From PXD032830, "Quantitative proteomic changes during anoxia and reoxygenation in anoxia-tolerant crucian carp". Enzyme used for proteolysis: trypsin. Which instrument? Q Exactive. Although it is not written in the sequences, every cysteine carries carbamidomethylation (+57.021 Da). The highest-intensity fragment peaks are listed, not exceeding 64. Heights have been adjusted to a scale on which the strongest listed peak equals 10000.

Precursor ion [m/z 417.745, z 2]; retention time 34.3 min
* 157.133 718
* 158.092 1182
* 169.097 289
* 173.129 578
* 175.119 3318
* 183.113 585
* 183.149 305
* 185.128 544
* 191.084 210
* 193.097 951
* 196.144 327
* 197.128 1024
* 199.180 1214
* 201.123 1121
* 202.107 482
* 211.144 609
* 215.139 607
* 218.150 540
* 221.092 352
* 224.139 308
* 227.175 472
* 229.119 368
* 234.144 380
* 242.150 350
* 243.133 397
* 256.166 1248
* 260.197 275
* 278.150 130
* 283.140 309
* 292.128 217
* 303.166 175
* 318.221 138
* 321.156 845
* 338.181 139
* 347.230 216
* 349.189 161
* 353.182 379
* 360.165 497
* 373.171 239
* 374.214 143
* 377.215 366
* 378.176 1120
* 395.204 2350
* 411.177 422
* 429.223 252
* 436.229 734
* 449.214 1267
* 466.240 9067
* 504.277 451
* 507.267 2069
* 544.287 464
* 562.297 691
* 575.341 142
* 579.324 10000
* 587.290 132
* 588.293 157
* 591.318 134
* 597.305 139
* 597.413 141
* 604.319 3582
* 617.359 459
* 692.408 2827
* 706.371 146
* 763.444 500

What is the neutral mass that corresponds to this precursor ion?
From (m/z − 1.00728) × 2 we get 833.475 Da.

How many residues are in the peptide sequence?
Residue count: 8.

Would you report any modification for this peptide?
None.

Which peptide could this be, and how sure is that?
AAILAGYR, probability 0.99

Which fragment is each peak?
y_1 175.12, y_2 338.18, y_3 395.20, y_4 466.24, y_5 579.32, y_6 692.41, y_7 763.44, b_3 256.17, y_1-NH3 158.09, y_2-NH3 321.16, y_3-NH3 378.18, y_4-NH3 449.21, y_5-NH3 562.30, internal AI-CO 157.13, internal AI 185.13, internal GY-CO 193.10, internal IL-CO 199.18, internal GY 221.09, internal IL 227.18, internal LAG 242.15, internal AGY 292.13

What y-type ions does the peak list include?
y1, y2, y3, y4, y5, y6 and y7.

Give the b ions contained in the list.
b3.

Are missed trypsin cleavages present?
None present.